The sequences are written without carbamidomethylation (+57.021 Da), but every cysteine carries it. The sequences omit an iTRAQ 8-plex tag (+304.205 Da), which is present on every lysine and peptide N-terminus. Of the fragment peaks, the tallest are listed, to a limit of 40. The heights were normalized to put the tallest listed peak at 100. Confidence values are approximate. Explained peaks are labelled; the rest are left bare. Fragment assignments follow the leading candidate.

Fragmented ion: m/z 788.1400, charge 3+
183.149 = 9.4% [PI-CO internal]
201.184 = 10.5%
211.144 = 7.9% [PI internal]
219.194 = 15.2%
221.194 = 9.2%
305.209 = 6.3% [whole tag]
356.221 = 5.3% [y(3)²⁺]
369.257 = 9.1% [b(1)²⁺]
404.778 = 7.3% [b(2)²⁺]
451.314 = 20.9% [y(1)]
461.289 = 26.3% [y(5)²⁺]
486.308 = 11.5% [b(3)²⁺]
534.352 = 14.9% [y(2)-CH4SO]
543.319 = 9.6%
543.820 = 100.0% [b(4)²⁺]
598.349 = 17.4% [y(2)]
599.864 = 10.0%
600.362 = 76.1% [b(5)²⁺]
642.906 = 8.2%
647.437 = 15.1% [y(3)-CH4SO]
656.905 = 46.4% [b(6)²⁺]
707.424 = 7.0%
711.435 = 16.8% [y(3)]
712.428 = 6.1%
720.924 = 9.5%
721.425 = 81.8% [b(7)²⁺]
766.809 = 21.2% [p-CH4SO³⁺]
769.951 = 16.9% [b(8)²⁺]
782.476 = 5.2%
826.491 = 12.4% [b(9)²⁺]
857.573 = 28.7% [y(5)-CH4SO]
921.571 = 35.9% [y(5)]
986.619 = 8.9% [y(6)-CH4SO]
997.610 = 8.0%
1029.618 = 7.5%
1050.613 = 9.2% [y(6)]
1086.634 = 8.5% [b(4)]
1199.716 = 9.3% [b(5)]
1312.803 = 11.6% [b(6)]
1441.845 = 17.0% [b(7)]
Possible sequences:
1. KAYDLIEPIIM(ox)K, probability 99%
PTMs: oxidation on M11
Molecular formula: C88[13C]21H184N23[15N]3O28S
Monoisotopic mass: 2361.4110 Da
Error: -5.4 ppm
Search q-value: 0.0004
Source protein: phosphogluconate dehydrogenase (NADP(+)-dependent, decarboxylating) (PTTT1_LOCUS53780, A0A8J9T7Q1)
Taxon: Phaeodactylum tricornutum
Measured neutral mass: 2361.398 Da
Order taken from the database: none

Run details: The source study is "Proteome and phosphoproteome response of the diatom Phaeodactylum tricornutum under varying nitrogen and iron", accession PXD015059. In terms of species, the sample is from Phaeodactylum tricornutum. Enzyme used for proteolysis: trypsin. Data were collected on LTQ Orbitrap Velos.